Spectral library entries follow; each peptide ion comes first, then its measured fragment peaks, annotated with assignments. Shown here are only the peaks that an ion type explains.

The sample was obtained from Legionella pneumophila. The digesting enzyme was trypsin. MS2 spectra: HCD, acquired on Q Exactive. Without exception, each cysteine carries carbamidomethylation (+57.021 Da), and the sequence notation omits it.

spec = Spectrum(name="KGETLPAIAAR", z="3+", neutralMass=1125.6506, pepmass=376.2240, peaks=[(158.092, 95, "y(1)-NH3"), (169.097, 327, "b(2)-NH3"), (175.119, 438, "y(1)"), (229.130, 90, "y(2)-NH3"), (246.156, 146, "y(2)"), (299.687, 266, "y(6)++"), (300.167, 89, "y(3)-NH3"), (315.166, 153, "b(3)"), (317.193, 991, "y(3)"), (398.203, 317, "b(4)-H2O"), (416.214, 257, "b(4)"), (430.277, 999, "y(4)"), (501.315, 867, "y(5)"), (511.287, 263, "b(5)-H2O"), (529.298, 853, "b(5)"), (598.367, 655, "y(6)"), (697.388, 349, "b(7)")])
Assignment confidence: 99%